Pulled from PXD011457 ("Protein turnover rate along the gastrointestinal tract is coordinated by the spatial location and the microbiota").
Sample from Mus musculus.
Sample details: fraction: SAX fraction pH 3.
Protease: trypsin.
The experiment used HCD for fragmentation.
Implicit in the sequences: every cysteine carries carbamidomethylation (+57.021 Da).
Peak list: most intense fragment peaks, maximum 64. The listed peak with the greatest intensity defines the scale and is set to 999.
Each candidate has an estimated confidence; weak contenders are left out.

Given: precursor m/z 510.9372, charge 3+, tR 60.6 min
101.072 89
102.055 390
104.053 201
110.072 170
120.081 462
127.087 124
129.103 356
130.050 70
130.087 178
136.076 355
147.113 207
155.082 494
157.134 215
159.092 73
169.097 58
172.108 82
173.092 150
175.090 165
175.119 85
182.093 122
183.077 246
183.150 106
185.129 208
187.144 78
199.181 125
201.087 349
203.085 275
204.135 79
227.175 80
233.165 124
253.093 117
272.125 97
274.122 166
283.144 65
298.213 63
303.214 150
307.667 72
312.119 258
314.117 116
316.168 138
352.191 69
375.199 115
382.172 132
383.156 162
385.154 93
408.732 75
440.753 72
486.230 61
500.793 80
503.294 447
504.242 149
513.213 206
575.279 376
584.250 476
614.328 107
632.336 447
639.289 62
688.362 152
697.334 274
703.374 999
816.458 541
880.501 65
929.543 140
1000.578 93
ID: QAEAMALLAEAERK
Conf.: confident, 99%
Modified residues: none | Formula: C64H111N19O22S | Calculated monoisotopic mass: 1529.7872 Da | Error: +1.7 ppm | Matched intensity: 70% | Bond coverage: 8 of 13 | From protein: Alpha-soluble NSF attachment protein (Napa, Q9DB05) | Protein's organism: Mus musculus
Identified fragments: a1+ at 101.072; imm(E) at 102.055; imm(M) at 104.053; y1-H2O+ at 129.103; y1-NH3+ at 130.087; y1+ at 147.113; AL-CO internal at 157.134; a2+ at 172.108; AE-CO internal at 173.092; AM-CO internal at 175.090; b2-H2O+ at 182.093; b2-NH3+ at 183.077; AL internal at 185.129; LL-CO internal at 199.181; AE internal at 201.087; AM internal at 203.085; LL internal at 227.175; AEA internal at 272.125; AMA internal at 274.122; ALL internal at 298.213; y2+ at 303.214; y5-H2O++ at 307.667; b3-NH3+ at 312.119; MAL internal at 316.168; y6++ at 352.191; b4-H2O+ at 382.172; b4-NH3+ at 383.156; y7++ at 408.732; EAER internal at 486.230; y9++ at 500.793; y4+ at 503.294; b5-H2O+ at 513.213; b6-H2O+ at 584.250; y5-H2O+ at 614.328; y5+ at 632.336; b7-H2O+ at 697.334; y6+ at 703.374; y7+ at 816.458; y8+ at 929.543; y9+ at 1000.578